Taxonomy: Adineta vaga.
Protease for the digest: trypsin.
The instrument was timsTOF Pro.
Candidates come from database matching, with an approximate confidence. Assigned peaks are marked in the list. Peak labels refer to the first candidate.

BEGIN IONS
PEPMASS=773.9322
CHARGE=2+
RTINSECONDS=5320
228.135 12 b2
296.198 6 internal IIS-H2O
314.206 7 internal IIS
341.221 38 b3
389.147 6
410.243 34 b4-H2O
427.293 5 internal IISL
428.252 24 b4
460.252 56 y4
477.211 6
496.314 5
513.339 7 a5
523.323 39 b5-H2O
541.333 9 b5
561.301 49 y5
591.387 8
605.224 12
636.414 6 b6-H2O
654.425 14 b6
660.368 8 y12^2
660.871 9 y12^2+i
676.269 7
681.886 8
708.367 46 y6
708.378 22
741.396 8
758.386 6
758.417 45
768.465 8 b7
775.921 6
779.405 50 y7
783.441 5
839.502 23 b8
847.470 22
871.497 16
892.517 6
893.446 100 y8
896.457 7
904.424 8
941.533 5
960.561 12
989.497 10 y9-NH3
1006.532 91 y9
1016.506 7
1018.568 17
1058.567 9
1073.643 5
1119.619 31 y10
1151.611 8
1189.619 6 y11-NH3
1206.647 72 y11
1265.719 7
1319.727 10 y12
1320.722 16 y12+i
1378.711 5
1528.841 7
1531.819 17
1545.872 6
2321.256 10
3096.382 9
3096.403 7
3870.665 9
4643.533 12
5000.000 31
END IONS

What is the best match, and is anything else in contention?
NIISLLNAFTPSTR
Match probability: 99%

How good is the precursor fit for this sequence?
-1.1 ppm, based on a calculated m/z of 773.9330.

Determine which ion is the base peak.
m/z: 893.446 | Ion: y8 | Description: the last 8 residues (NAFTPSTR), charge 1+

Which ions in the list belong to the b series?
b2, b3, b4, b5, b6, b7 and b8.